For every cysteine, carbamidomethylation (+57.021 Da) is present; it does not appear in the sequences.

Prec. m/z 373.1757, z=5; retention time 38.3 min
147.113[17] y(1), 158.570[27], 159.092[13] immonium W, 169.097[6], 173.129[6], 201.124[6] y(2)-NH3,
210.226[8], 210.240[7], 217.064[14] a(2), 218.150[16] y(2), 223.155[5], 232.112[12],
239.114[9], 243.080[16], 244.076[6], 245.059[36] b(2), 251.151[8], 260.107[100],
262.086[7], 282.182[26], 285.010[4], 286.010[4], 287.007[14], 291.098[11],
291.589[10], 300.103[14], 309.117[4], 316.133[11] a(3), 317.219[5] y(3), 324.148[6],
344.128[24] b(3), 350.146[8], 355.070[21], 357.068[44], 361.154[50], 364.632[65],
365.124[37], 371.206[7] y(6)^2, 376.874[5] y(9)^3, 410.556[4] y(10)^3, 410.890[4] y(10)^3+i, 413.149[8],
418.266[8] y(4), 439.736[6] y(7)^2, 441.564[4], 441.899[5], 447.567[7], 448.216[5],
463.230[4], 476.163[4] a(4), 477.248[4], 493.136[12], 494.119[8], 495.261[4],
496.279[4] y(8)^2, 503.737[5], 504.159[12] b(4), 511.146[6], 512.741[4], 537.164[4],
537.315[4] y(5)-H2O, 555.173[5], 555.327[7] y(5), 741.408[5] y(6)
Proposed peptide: M(ox)D(-h2o)VCETHLHWHTVAK (probable, 90%)
Modified residues: oxidation on M1 and dehydration on D2 | Formula: C81H120N24O23S2 | Calculated mass: 1860.8400 Da | Error: +1.2 ppm | Cleavages seen: 13 of 14 | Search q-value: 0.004 | From protein: Amyloid-beta precursor protein (App, P12023) | Residues: 141-155 | Species: Mus musculus | Precursor neutral mass: 1860.842 Da | Residues the ladder does not order: M1-D2

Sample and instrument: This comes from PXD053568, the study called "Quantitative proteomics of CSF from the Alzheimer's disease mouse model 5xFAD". The specimen is from Mus musculus. Sample conditions: material: cerebrospinal fluid. Peptides were produced with trypsin as the protease. Mass spectrometer: Q Exactive HF. Fragmentation method: HCD.